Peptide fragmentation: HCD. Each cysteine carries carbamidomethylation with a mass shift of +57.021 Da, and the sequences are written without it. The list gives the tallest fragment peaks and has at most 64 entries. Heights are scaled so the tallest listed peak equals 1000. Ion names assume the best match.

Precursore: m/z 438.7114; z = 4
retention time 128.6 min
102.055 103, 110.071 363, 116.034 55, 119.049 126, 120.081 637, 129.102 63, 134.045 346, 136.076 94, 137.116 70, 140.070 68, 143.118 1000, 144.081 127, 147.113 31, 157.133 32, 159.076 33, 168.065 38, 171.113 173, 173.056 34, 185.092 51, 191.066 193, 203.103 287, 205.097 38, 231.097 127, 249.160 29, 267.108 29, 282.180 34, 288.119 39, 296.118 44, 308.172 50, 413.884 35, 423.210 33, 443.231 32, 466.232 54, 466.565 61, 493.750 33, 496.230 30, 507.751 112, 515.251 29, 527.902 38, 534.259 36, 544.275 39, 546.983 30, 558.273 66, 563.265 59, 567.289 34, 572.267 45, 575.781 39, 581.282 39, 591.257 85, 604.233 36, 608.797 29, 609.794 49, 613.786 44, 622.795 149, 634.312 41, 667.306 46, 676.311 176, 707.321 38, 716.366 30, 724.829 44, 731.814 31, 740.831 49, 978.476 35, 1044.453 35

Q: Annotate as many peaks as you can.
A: 134.045 = y_1 +D, 191.066 = y_2 +G, 604.233 = y_5 +HEF, 1044.453 = y_9, 591.257 = y_10^2 +H, 676.311 = y_12^2 +GL, 740.831 = y_13^2 +E, 527.902 = y_14^3 +T, 171.113 = b_2 +GL, 116.034 = y_1-18, 173.056 = y_2-18, 667.306 = y_12-18^2, 634.312 = b_12-18^2, 143.118 = a_2, 203.103 = int(TE-28), 205.097 = int(GF), 231.097 = int(TE), 267.108 = int(HE), 288.119 = int(TEG), 308.172 = int(GLH), 102.055 = E immonium, 110.071 = H immonium, 120.081 = F immonium

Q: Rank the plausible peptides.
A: GLTEGLHGFHVHEFGD
How sure: secure, 99%
Also possible: n/a

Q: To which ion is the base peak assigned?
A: m/z 143.118 is a_2: the first 2 residues (GL), charge 1+, minus CO.

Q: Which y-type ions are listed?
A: y1, y2, y5, y9, y10, y12, y13 and y14.

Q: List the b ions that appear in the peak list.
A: b2.